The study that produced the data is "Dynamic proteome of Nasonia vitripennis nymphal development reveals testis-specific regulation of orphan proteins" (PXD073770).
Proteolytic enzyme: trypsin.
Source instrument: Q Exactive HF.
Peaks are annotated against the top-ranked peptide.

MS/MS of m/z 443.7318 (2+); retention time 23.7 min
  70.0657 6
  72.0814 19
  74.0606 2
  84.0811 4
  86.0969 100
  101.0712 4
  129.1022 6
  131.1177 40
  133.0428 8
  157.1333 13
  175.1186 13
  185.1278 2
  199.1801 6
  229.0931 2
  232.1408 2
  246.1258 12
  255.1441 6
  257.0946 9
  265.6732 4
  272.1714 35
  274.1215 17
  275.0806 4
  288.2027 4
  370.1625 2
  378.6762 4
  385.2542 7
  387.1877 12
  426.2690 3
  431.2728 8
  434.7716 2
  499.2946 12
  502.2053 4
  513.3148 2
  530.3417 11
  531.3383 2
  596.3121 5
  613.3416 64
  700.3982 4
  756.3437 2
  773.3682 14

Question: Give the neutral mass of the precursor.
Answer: 885.449 Da; that is (m/z − 1.00728) times 2.

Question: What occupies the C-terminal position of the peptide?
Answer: Arginine (R)

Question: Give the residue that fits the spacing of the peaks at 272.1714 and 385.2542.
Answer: The two peaks differ by 113.0828; this matches leucine or isoleucine (L/I), residue mass 113.0841.

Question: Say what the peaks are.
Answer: L/I immonium 86.10, y(5) 613.34, y(2) 272.17, b(2) 274.12, y(6) 773.37, y(1) 175.12, y(4) 499.29, a(2) 246.13, y(6)^2 387.19, C(cam) immonium 133.04, y(3) 385.25, y(2)-NH3 255.14, P immonium 70.07, y(5)-NH3 596.31, b(4) 502.21, y(6)-NH3^2 378.68, C[Carbamidomethyl]N internal 275.08, NN internal 229.09, y(6)-NH3 756.34

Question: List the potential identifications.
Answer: LC[Carbamidomethyl]NNLPR
Confidence in the match: confident, 99%

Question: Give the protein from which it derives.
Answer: Tyrosinase copper-binding domain-containing protein (100116823, A0A7M6UVN2), residues 247 to 253 (other genes whose proteins hold it: 1).